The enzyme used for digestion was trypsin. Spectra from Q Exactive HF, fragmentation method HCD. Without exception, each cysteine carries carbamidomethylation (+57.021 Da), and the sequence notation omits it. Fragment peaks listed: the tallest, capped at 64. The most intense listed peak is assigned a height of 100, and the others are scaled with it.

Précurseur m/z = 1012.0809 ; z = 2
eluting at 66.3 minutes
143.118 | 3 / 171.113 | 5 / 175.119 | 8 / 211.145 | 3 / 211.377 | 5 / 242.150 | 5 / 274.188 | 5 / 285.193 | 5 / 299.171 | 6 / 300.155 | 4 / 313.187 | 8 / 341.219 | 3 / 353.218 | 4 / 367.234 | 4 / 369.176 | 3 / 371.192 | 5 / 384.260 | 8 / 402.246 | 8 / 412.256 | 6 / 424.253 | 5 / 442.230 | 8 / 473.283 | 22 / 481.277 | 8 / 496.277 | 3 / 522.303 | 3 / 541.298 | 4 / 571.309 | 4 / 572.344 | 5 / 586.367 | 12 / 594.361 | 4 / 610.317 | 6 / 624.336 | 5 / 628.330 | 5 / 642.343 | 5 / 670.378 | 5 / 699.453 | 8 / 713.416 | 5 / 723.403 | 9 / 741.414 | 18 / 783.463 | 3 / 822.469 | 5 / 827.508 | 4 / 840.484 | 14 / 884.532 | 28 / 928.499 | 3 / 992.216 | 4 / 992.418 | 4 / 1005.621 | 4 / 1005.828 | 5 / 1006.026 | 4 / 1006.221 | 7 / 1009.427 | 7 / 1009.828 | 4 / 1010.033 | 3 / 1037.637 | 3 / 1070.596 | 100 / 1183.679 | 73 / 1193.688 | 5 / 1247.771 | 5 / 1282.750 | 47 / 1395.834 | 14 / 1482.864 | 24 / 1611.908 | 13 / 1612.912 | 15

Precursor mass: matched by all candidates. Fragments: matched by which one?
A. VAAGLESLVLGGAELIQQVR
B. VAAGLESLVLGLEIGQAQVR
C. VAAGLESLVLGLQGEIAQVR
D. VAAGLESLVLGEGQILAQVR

Option: D; peptide: VAAGLESLVLGEGQILAQVR. Matches (b and y ions) = 17 for A, 18 for B, 19 for C and 22 for D.

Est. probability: 99%
Identified fragments:
175.12	y1
274.19	y2
402.25	y3
473.28	y4
586.37	y5
699.45	y6
827.51	y7
884.53	y8
1070.60	y10
1183.68	y11
1282.75	y12
1395.83	y13
1482.86	y14
1611.91	y15
171.11	b2
242.15	b3
299.17	b4
412.26	b5
541.30	b6
628.33	b7
741.41	b8
840.48	b9
610.32	b7-H2O
723.40	b8-H2O
822.47	b9-H2O
143.12	a2
384.26	a5
713.42	a8
300.16	int. GLE
313.19	int. LAQ
371.19	int. AGLE
1612.91	y15 isotope